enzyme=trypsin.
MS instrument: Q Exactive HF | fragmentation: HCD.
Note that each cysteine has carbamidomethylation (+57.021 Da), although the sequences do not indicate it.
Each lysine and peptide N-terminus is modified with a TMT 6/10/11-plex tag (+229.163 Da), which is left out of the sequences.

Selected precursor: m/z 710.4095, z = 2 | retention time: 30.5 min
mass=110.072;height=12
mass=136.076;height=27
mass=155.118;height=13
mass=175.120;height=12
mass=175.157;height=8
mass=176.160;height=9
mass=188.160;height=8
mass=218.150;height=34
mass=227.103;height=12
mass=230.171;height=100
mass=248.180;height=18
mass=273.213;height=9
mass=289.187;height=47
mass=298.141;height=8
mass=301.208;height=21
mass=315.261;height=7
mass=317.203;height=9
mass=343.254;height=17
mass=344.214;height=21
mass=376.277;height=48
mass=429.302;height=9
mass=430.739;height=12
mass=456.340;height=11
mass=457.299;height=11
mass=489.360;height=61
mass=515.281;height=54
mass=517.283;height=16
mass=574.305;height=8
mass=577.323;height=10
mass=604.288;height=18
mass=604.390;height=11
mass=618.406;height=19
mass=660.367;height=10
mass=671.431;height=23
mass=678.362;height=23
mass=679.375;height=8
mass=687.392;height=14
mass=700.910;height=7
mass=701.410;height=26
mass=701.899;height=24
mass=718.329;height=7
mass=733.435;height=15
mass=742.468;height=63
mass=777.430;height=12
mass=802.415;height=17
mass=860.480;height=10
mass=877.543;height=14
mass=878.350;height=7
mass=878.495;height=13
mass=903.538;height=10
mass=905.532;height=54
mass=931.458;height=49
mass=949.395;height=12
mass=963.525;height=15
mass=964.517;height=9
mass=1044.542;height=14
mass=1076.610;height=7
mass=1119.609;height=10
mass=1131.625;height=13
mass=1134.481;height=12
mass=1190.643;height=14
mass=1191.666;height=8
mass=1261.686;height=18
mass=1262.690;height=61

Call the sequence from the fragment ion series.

Converting the precursor at m/z 710.4095 (2+) to neutral mass gives 1418.804 Da.

The y series is read from the C-terminus and starts from water plus a proton (19.018):
y1 376.277: +357.259 = K(+229.16)
y2 489.360: +113.083 = L/I
y3 604.390: +115.030 = D
y4 733.435: +129.045 = E
y6 903.538: +170.103 = a gap, perhaps A + V, or G + L/I
y8 1119.609: +216.071 = a gap, perhaps D + T, or E + S
Last y ion to MH+: 300.20 = A with the terminal +229.16

b series, reading in from the N-terminus, initial value a proton (1.007):
b1 301.208: +300.201 = A with the terminal +229.16
b3 517.283: +216.075 = a gap, perhaps D + T, or E + S
b4 574.305: +57.022 = G
b5 687.392: +113.087 = L/I
b7 931.458: +244.066 = a gap, perhaps D + E
b8 1044.542: +113.084 = L/I
The last b ion falls 357.26 short of MH+ minus water, which corresponds to K(+229.16)

So far the sequence reads A<gap 216.075>GLEDLK, with masses in place of the unread parts. Each L may be isoleucine.

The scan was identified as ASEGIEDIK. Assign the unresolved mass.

216.075 = SE (calculated 216.075)
Total: 1418.802 Da calculated, 1418.804 Da from the precursor.

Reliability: 99%
Annotation:
whole tag: 230.171
y2: 489.360
b7: 931.458
y1: 376.277
prec-H2O^2: 701.410
prec-NH3^2: 701.899
b1: 301.208
b3: 517.283
y4: 733.435
b5: 687.392
b8: 1044.542
y3: 604.390
y6: 903.538
y8: 1119.609
a1: 273.213
b4: 574.305